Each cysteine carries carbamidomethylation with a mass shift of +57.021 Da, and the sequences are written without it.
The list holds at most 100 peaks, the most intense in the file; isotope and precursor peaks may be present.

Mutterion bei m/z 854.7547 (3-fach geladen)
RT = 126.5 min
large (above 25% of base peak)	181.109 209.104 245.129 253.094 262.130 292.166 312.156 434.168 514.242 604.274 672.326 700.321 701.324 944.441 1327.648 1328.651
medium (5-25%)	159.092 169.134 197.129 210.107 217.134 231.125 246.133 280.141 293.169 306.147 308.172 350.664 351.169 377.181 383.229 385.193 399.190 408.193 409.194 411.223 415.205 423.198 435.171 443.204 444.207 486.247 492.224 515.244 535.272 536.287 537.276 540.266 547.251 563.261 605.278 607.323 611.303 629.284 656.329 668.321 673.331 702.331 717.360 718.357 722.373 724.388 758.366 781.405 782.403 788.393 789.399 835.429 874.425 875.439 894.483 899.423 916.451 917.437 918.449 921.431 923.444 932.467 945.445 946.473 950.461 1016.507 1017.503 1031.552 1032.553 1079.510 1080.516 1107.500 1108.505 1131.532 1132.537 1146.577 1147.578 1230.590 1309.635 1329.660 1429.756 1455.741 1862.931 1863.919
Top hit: HAAYAWPFYKPVDVEALGLHDY
Estimated confidence: firm
Modified residues: none
Mass error: +1.7 ppm
Explained intensity: 86%
Protein match: Bromodomain-containing protein 4 (BRD4, O60885)
Position in protein: 369-390
Specificity: one end was not made by the enzyme
Residues the ladder does not order: H1-A2, H20-Y22
Identified fragments: 159.092 is immonium W | 169.134 is internal PV-28 | 181.109 is a2 | 197.129 is internal PV | 209.104 is b2 | 210.107 is b2 M+1 | 217.134 is internal PF-28 | 245.129 is internal PF | 246.133 is internal PF M+1 | 253.094 is internal HD | 262.130 is b3-18 | 280.141 is b3 | 292.166 is internal YK | 293.169 is internal YK M+1 | 306.147 is internal AAY | 308.172 is internal GLH | 312.156 is internal PVD | 350.664 is b6^2 | 351.169 is b6^2 M+1 | 377.181 is internal AAYA | 399.190 is b7^2 | 408.193 is internal PFY | 409.194 is internal PFY M+1 | 411.223 is internal PVDV | 415.205 is a4 | 423.198 is internal GLHD | 434.168 is y3 | 435.171 is y3 M+1 | 443.204 is b4 | 444.207 is b4 M+1 | 486.247 is a5 | 492.224 is internal AYAW | 514.242 is b5 | 515.244 is b5 M+1 | 536.287 is internal PFYK | 540.266 is internal PVDVE | 547.251 is y4 | 604.274 is y5 | 605.278 is y5 M+1 | 611.303 is internal PVDVEA | 672.326 is a6 | 673.331 is a6 M+1 | 700.321 is b6 | 701.324 is b6 M+1 | 702.331 is b6 M+2 | 717.360 is y6 | 788.393 is y7 | 789.399 is y7 M+1 | 899.423 is y8-18 | 916.451 is a8 | 917.437 is y8 | 918.449 is y8 M+1 | 923.444 is b16^2 | 944.441 is b8 | 945.445 is b8 M+1 | 1016.507 is y9 | 1017.503 is y9 M+1 | 1079.510 is a9 | 1080.516 is a9 M+1 | 1107.500 is b9 | 1108.505 is b9 M+1 | 1131.532 is y10 | 1132.537 is y10 M+1 | 1230.590 is y11 | 1309.635 is y12-18 | 1327.648 is y12 | 1328.651 is y12 M+1 | 1329.660 is y12 M+2 | 1455.741 is y13 | 1862.931 is y16 | 1863.919 is y16 M+1

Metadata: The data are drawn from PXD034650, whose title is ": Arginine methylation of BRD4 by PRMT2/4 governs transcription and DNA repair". Sample organism: Homo sapiens. Sample details: strain: HEK293T; material: Myc-BRD4 immunoprecipitate gel band; genotype: overexpression of Myc-BRD4. Cleavage enzyme: trypsin. Measured on Orbitrap Fusion Lumos (HCD).